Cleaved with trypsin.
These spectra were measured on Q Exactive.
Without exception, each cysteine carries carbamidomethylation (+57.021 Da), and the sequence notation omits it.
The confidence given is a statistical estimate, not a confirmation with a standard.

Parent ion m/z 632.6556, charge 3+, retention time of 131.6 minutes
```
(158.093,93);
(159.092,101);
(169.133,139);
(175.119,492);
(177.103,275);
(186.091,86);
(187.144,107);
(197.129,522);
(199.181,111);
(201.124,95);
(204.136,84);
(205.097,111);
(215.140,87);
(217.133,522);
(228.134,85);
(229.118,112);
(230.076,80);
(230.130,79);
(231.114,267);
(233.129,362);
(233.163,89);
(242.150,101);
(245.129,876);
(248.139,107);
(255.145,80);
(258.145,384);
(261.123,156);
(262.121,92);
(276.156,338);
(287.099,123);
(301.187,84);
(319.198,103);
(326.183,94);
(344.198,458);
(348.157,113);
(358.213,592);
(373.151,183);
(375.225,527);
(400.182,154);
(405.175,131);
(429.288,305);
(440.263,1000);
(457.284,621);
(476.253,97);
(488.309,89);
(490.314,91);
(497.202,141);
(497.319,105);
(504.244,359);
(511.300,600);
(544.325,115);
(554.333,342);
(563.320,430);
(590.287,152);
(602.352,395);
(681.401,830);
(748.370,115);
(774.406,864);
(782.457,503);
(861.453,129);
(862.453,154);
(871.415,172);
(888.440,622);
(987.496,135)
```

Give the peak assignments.
169.133 = a2, 197.129 = b2, 258.145 = y2-H2O, 276.156 = y2, 287.099 = int(NGD), 344.198 = b3, 348.157 = int(PYS), 358.213 = int(PFI), 375.225 = y3, 400.182 = int(GDNL), 405.175 = int(PYSG), 429.288 = a4, 457.284 = b4, 488.309 = y4, 554.333 = b5, 590.287 = y11++, 602.352 = y5, 774.406 = y7, 861.453 = b8, 871.415 = y8-NH3, 888.440 = y8

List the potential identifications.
{"VPFIPYSGFNGDNLVEK": "very high, 99%"}

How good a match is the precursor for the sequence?
A theoretical m/z of 632.6561 puts the error at -0.8 ppm.